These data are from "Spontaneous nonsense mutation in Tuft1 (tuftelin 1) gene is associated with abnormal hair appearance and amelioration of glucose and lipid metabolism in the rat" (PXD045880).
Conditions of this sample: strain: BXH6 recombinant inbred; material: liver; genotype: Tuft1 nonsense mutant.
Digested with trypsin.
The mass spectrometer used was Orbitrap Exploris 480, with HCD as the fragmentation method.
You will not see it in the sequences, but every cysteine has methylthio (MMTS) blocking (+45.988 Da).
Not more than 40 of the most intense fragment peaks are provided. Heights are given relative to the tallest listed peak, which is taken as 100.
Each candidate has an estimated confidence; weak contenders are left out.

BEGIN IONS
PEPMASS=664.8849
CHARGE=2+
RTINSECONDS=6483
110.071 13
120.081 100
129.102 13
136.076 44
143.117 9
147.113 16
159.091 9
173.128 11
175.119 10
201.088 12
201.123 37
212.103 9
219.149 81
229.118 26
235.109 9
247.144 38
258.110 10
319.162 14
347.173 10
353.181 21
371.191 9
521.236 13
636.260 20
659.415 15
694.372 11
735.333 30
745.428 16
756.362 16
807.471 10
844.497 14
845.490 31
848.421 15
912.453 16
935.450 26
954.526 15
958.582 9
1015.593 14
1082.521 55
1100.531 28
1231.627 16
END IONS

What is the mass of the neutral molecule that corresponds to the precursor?
That works out to 1327.755 Da: (m/z − 1.00728) × 2.

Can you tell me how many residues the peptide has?
The peptide is 12 residues long.

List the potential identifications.
EALGLWSALQLK (prob. 99%)

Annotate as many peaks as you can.
129.102 -> y1-H2O; 147.113 -> y1; 159.091 -> imm(W); 201.088 -> b2; 353.181 -> b4-H2O; 371.191 -> b4; 659.415 -> y6; 845.490 -> y7; 958.582 -> y8; 1015.593 -> y9

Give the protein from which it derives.
protein-ribulosamine 3-kinase (Fn3krp, F7F739), residues 714 to 725 (not unique: other genes encoding it, 1).

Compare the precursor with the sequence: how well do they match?
Referenced to the computed m/z of 664.8823, the error is +4.0 ppm.